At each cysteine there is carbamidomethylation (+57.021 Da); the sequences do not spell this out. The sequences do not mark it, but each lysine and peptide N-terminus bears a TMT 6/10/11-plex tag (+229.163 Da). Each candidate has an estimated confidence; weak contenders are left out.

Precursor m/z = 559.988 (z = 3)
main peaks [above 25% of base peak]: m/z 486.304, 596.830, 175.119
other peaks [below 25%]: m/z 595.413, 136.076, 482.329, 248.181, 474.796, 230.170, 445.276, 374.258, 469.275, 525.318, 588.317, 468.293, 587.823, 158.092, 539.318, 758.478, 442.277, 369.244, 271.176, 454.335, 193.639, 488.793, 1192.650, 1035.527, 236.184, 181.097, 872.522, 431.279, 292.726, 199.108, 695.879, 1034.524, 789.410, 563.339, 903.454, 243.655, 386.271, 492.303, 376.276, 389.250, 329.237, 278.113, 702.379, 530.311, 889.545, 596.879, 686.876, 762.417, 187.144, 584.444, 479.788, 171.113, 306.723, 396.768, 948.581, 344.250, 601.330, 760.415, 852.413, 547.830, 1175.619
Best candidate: RLLYNSTDPTLR
Certainty: secure, 99%
PTMs: only the fixed ones | Monoisotopic mass: 1676.9413 Da | Explained intensity: 78% | Backbone bonds with an ion: 10 of 11 | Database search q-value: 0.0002 | Protein match: Unconventional myosin-Ig (MYO1G, B0I1T2) | Taxon: Homo sapiens | Order taken from the database: none
Peak labels:
175.119  y1
389.250  y3
486.304  y4
243.655  y4++
601.330  y5
702.379  y6
789.410  y7
903.454  y8
386.271  b1
193.639  b1++
306.723  b3++
889.545  b5
445.276  b5++
488.793  b6++
539.318  b7++
1192.650  b8
596.830  b8++
695.879  b10++
158.092  y1-NH3
271.176  y2-NH3
468.293  y4-H2O
469.275  y4-NH3
482.329  b2-NH3
595.413  b3-NH3
758.478  b4-NH3
872.522  b5-NH3
479.788  b6-H2O++
530.311  b7-H2O++
1175.619  b8-NH3
587.823  b8-H2O++
588.317  b8-NH3++
686.876  b10-H2O++
584.444  a3
171.113  PT-CO internal
181.097  PT-H2O internal
199.108  PT internal
278.113  YN internal
136.076  immonium Y
230.170  tag ion

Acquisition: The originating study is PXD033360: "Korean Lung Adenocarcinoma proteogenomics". Taxon: Homo sapiens. Recorded for this sample: material: lung tissue; clinical group: never-smoker lung adenocarcinoma without EGFR or ALK alteration; extract: tryptic peptides, high-pH reversed-phase fraction, global proteome; fraction: 9. The sample was digested using trypsin. Note that the data were acquired on Q Exactive with HCD fragmentation.